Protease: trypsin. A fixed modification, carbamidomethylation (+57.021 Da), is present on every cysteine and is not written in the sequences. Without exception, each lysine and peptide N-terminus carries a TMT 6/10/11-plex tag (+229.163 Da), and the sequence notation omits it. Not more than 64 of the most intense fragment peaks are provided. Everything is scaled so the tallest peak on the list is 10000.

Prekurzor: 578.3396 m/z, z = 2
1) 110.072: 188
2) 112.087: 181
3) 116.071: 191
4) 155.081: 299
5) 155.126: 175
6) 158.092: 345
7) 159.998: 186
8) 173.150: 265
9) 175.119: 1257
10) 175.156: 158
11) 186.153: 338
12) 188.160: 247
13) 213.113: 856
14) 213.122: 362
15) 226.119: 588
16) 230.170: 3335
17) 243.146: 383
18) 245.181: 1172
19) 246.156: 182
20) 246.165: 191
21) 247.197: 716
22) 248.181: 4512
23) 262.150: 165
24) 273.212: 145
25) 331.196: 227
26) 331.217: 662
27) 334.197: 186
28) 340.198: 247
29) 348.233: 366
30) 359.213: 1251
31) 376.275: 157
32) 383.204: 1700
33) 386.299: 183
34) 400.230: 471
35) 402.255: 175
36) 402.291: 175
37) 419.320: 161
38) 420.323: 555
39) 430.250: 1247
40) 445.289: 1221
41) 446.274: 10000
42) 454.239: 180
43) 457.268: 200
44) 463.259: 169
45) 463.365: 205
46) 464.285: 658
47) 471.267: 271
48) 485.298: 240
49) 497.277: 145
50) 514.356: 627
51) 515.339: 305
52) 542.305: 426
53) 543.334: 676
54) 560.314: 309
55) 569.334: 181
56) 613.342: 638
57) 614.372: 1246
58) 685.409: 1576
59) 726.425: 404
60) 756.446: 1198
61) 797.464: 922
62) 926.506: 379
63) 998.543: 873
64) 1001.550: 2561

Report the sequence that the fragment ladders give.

Precursor m/z = 578.3396, charge = 2+, neutral mass = 1154.665 Da.

From the C-terminus, the y series, with water plus one proton (19.018) as its origin:
y1 175.119: +156.101 = R
y2 246.156: +71.037 = A
y4 400.230: +154.074 = tentatively G + P, order unknown
y5 471.267: +71.037 = A
y6 542.305: +71.038 = A
y7 613.342: +71.037 = A
y8 726.425: +113.083 = L/I
y9 797.464: +71.039 = A
Last y ion to MH+: 358.21 = E with the terminal +229.16

b series (read from the N-terminus; start 1.007, a proton):
b1 359.213: +358.206 = E with the terminal +229.16
b2 430.250: +71.037 = A
b3 543.334: +113.084 = L/I
b4 614.372: +71.038 = A
b5 685.409: +71.037 = A
b6 756.446: +71.037 = A

Sequence with mass gaps: EALAAA[154.074]AR. Each L may be isoleucine.

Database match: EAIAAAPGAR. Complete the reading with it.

Gap 154.074 -> PG (154.074)
The whole peptide comes to 1154.661 Da, against 1154.665 measured.

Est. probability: 99%
Fragment matches:
230.170 tag ion
383.204 y4-NH3
685.409 b5
175.119 y1
359.213 b1
430.250 b2
614.372 b4
756.446 b6
797.464 y9
543.334 b3
331.217 a1
613.342 y7
226.119 int APG
400.230 y4
542.305 y6
726.425 y8
158.092 y1-NH3
515.339 a3
471.267 y5
246.156 y2
112.087 imm R-NH3
569.334 p-H2O 2+
454.239 y5-NH3
402.255 a2